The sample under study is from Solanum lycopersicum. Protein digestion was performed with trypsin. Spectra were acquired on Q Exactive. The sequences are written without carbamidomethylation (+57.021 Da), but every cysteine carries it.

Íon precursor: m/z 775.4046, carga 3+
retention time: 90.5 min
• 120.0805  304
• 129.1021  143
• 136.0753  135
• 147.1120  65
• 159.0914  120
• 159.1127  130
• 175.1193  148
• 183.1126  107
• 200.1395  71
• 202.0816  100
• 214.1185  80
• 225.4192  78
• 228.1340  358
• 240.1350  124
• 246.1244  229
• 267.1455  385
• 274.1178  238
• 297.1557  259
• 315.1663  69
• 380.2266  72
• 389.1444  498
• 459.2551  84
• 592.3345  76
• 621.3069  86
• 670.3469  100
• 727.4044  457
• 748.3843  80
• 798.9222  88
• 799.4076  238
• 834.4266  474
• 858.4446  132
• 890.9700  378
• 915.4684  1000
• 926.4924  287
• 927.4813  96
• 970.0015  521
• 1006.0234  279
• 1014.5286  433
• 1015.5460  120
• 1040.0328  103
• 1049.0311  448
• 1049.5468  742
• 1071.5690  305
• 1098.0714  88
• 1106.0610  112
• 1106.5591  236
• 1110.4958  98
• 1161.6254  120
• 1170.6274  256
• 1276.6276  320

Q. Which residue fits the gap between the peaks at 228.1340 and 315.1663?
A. The observed gap, 87.0323, agrees with the residue mass of serine (S), 87.0320.

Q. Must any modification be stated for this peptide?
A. No, none to report.

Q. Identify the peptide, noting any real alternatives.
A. INSASAIATGVVLGSFEDNRFR
Reliability: 0.99

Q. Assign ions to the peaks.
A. 970.0015 y18²⁺, 834.4266 y15²⁺, 1049.0311 y20²⁺, 890.9700 y16²⁺, 228.1340 b2, 120.0805 Imm-F, 926.4924 y17²⁺, 297.1557 b3-H2O, 1106.5591 y21²⁺ isotope, 175.1193 y1, 1106.0610 y21²⁺, 1040.0328 y20-H2O²⁺, 670.3469 y11²⁺, 1110.4958 y9-NH3, 798.9222 y14²⁺, 748.3843 y13²⁺, 592.3345 y4, 200.1395 a2, 315.1663 b3